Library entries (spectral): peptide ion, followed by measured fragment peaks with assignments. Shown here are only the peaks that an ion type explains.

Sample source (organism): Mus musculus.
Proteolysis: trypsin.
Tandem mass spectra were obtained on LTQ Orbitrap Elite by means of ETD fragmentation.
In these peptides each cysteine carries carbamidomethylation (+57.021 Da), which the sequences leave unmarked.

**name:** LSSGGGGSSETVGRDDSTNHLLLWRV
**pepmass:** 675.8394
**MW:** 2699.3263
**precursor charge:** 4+
m/z (Th)	Abundance	assignment
258.169	62	z2
362.204	18	c4
419.227	48	c5
444.249	33	z3
476.247	43	c6
533.269	100	c7
557.333	30	z4
620.302	32	c8
669.361	22	z11^2
670.422	47	z5
707.328	46	c9
726.881	37	z12^2
740.338	13	c16^2
783.497	20	z6
783.860	14	c17^2
804.924	28	z13^2
836.376	48	c10
857.759	16	z25^3
867.435	21	c25^3
867.772	42	c25^3 isotope
920.558	24	z7
933.485	44	z16^2
959.932	20	c20^2
998.013	35	z17^2
1016.472	56	c21^2
1034.614	14	z8
1041.529	22	z18^2
1042.037	36	z18^2 isotope
1073.014	24	c22^2
1073.515	42	c22^2 isotope
1085.048	76	z19^2
1093.532	40	c13
1113.567	22	z20^2
1114.075	40	z20^2 isotope
1129.551	29	c23^2
1142.079	37	z21^2
1170.593	14	z22^2
1222.610	48	c24^2
1249.612	29	c14
1364.631	18	c15
//
ID confidence: very strong

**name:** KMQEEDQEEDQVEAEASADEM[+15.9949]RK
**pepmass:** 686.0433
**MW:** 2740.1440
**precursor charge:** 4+
m/z (Th)	Abundance	assignment
277.170	41	c2
287.197	9	z2
405.230	63	c3
534.272	67	c4
663.316	63	c5
732.332	34	z13^2
778.341	42	c6
789.846	23	z14^2
836.365	14	z7
854.370	87	z15^2
918.895	23	z16^2
953.896	9	c16^2
982.907	34	z17^2
1035.442	100	c8
1040.432	36	z18^2
1040.928	50	z18^2 isotope
1104.967	42	z19^2
1164.486	12	c9
1169.483	33	z20^2
1169.989	53	z20^2 isotope
1233.516	25	z21^2
1279.507	30	c10
1299.032	10	z22^2
1464.667	15	z13+H
1707.745	8	z15
1708.726	31	z15+H
1965.833	12	z17+H
//
ID confidence: very strong